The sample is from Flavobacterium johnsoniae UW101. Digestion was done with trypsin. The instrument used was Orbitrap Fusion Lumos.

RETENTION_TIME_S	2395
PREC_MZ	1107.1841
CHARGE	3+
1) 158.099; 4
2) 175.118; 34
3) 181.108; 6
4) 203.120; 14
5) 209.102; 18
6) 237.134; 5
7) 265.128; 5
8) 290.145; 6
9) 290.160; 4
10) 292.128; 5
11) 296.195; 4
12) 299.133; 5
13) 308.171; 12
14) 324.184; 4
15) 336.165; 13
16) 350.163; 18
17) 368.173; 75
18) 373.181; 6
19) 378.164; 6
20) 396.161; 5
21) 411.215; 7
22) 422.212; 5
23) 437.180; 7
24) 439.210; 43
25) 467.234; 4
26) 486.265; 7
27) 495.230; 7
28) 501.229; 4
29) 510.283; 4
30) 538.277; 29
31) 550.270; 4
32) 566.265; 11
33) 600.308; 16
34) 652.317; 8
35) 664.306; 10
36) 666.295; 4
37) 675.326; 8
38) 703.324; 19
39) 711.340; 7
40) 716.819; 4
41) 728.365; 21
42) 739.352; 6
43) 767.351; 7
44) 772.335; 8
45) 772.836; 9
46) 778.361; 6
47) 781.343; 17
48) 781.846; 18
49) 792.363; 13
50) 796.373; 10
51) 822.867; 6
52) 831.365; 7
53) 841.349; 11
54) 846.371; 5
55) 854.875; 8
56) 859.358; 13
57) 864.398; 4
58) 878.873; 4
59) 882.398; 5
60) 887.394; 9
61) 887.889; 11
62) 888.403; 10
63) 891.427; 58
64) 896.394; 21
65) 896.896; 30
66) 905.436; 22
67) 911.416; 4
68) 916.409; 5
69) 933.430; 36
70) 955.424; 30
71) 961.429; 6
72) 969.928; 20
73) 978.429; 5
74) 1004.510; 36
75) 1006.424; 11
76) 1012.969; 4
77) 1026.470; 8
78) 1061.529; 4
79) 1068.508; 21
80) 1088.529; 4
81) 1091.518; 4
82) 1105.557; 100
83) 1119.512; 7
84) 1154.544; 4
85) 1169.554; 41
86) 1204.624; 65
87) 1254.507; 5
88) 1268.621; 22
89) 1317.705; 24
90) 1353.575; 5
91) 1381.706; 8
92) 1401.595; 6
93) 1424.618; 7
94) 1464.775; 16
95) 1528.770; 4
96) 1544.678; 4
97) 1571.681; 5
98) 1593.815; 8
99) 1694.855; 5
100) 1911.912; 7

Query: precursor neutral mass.
Multiplying (m/z − 1.00728) by 3 gives a neutral mass of 3318.530 Da.

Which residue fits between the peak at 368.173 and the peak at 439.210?
The two peaks differ by 71.037; this matches alanine (A), residue mass 71.037.

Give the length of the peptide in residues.
A total of 30 residues.

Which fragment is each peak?
175.118 y1, 290.145 y2, 437.180 y3, 664.306 y5, 792.363 y6, 955.424 y7, 1068.508 y8, 1169.554 y9, 1268.621 y10, 1381.706 y11, 1528.770 y12, 368.173 b3, 439.210 b4, 538.277 b5, 652.317 b6, 739.352 b7, 796.373 b8, 933.430 b9, 781.343 b16^2, 896.394 b18^2, 969.928 b19^2, 1026.470 b20^2, 373.181 y3-CH4SO, 486.265 y4-CH4SO, 600.308 y5-CH4SO, 728.365 y6-CH4SO, 891.427 y7-CH4SO, 1004.510 y8-CH4SO, 1105.557 y9-CH4SO, 1204.624 y10-CH4SO, 1317.705 y11-CH4SO, 1464.775 y12-CH4SO, 1593.815 y13-CH4SO, 1694.855 y14-CH4SO, 1911.912 y16-CH4SO, 350.163 b3-H2O, 778.361 b8-H2O, 916.409 b9-NH3, 1544.678 b16-NH3, 772.836 b16-NH3^2, 822.867 b17-H2O^2, 887.394 b18-H2O^2, 887.889 b18-NH3^2, 203.120 a2, 411.215 a4, 510.283 a5, 905.436 a9, 181.108 int HA-CO, 209.102 int HA, 237.134 int VH, 292.128 int YQ, 299.133 int PGGS, 308.171 int VHA, 378.164 int TEF, 396.161 int NSGH, 422.212 int HAVN, 781.846 b16^2+i, 896.896 b18^2+i

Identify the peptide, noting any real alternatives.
{"MVHAVNSGHPGGSLGC[Carbamidomethyl]TEFLVTLYQNIM[Oxidation]DR": 0.99}

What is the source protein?
Transketolase domain protein (Fjoh_0048, A5FNX7), residues 22 to 51.

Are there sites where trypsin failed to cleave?
No missed cleavages.

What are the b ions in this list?
b3, b4, b5, b6, b7, b8, b9, b16, b18, b19 and b20.